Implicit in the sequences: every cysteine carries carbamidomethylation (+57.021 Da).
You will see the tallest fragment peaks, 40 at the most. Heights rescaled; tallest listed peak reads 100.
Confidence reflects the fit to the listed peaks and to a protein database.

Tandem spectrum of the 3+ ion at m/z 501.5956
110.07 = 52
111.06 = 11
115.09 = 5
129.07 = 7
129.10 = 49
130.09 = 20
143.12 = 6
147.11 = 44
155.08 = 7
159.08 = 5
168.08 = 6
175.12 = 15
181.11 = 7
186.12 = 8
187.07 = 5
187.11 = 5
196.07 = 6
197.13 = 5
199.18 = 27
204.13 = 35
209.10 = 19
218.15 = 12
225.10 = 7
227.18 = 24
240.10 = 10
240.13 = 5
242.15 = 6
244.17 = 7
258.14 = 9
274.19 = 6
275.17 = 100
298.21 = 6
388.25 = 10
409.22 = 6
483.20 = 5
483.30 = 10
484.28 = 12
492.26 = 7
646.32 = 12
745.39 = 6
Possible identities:
1. HSIAHPSQAQLADK: 60%
2. another sequence or form: 40%
Measured neutral mass: 1501.765 Da
Explained peaks: y1 +K (147.11), b2 +HS (225.10), b4 +IA (409.22), y1-H2O (129.10), y1-NH3 (130.09), H immonium (110.07)

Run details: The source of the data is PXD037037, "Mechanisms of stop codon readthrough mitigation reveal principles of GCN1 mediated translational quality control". Organisms in this study: Caenorhabditis elegans and Homo sapiens. Peptides were produced with trypsin as the protease. Fragmentation by HCD; spectra measured on Q Exactive HF.